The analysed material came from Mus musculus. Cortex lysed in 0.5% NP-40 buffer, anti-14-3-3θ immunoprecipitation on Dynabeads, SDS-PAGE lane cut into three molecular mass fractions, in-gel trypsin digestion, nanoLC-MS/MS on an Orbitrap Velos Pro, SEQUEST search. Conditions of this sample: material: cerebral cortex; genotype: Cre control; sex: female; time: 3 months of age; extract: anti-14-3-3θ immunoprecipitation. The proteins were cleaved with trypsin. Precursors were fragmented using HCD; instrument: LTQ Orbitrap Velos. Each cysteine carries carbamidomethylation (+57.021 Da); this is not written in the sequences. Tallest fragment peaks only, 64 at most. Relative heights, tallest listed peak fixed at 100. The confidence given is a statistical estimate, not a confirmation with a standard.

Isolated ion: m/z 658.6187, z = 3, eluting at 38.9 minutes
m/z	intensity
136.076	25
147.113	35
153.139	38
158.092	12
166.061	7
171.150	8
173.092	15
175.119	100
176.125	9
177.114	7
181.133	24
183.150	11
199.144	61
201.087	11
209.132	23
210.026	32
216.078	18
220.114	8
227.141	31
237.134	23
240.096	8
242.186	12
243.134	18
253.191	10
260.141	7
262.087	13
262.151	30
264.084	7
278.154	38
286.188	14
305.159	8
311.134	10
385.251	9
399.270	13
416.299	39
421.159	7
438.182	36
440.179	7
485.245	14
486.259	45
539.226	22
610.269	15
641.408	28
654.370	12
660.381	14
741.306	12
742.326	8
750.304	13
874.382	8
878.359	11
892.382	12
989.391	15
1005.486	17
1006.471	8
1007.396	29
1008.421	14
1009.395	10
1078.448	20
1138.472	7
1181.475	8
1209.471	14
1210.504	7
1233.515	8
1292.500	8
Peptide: (+42.01)-LAEQAERYDDMATCMK [35%]
Measured neutral mass: 1972.834 Da
Fragment assignments:
136.076	25	imm Y
147.113	35	y1
153.139	38	?
158.092	12	?
166.061	7	?
171.150	8	?
173.092	15	?
175.119	100	?
176.125	9	?
177.114	7	?
181.133	24	?
183.150	11	?
199.144	61	a2
201.087	11	?
209.132	23	b2-H2O
210.026	32	?
216.078	18	?
220.114	8	?
227.141	31	b2
237.134	23	?
240.096	8	?
242.186	12	?
243.134	18	?
253.191	10	?
260.141	7	y2-H2O
262.087	13	?
262.151	30	?
264.084	7	?
278.154	38	y2
286.188	14	?
305.159	8	?
311.134	10	?
385.251	9	?
399.270	13	?
416.299	39	?
421.159	7	y3-NH3
438.182	36	y3
440.179	7	?
485.245	14	internal QAER
486.259	45	?
539.226	22	y4
610.269	15	y5
641.408	28	?
654.370	12	?
660.381	14	?
741.306	12	y6
742.326	8	?
750.304	13	?
874.382	8	?
878.359	11	?
892.382	12	?
989.391	15	?
1005.486	17	?
1006.471	8	?
1007.396	29	?
1008.421	14	?
1009.395	10	?
1078.448	20	?
1138.472	7	?
1181.475	8	?
1209.471	14	?
1210.504	7	?
1233.515	8	b10
1292.500	8	?